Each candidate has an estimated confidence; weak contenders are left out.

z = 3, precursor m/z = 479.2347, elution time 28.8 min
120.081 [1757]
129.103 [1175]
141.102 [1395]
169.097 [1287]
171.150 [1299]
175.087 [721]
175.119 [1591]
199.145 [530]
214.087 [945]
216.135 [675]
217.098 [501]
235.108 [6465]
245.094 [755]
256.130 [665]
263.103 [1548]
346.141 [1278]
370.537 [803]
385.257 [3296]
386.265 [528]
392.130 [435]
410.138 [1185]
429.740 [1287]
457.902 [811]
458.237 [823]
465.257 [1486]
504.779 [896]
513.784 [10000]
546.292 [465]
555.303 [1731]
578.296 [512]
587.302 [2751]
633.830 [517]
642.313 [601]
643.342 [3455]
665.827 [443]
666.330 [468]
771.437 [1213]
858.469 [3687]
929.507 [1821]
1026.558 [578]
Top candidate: DFM[+15.9949]PASKEEPIR
Probability correct: 0.99
Lower-ranked matches: nothing close
Mods: oxidation on M3
Molecular formula: C62H98N16O21S
Bonds covered: 8 of 11
Observed mass: 1434.682 Da
Stretches of unproven order: D1-F2, P10-I11
Fragment ions: 120.081 F immonium | 141.102 internal PA-CO | 169.097 internal PA | 175.119 y1 | 216.135 internal SK | 235.108 a2 | 245.094 b2-H2O | 256.130 internal PAS | 263.103 b2 | 346.141 b3-CH4SO | 385.257 y3 | 392.130 b3-H2O | 410.138 b3 | 429.740 y7++ | 457.902 parent-CH4SO+++ | 458.237 parent-CH4SO+++ isotope | 465.257 y8++ | 504.779 y9-H2O++ | 513.784 y9++ | 555.303 y10-CH4SO++ | 578.296 y10-H2O++ | 587.302 y10++ | 642.313 internal PASKEE | 643.342 y5 | 771.437 y6 | 858.469 y7 | 929.507 y8 | 1026.558 y9

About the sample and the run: Derived from Homo sapiens. Protease for the digest: trypsin. Fragmentation method: HCD.